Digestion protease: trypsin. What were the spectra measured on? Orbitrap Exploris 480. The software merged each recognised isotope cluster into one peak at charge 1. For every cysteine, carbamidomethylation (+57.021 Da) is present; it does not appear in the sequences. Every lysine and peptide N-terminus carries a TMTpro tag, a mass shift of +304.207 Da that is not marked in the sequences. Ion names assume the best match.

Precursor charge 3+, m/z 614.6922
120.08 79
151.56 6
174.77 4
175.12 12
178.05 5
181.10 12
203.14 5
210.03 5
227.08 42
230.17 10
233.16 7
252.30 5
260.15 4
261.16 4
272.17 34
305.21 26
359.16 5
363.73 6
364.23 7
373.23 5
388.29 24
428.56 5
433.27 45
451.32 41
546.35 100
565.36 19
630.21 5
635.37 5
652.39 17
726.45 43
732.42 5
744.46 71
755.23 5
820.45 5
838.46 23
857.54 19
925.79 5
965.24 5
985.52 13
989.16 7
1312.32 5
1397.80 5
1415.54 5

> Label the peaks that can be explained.
120.08 = imm. F, 233.16 = IF-CO internal, 261.16 = IF internal, 305.21 = whole tag, 433.27 = b1, 451.32 = y1, 546.35 = b2, 565.36 = y2, 635.37 = y3-NH3, 652.39 = y3, 726.45 = b4-H2O, 744.46 = b4, 820.45 = y5-H2O, 838.46 = y5, 857.54 = b5, 985.52 = y6

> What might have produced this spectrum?
1) QLPTIFGESNK - 0.99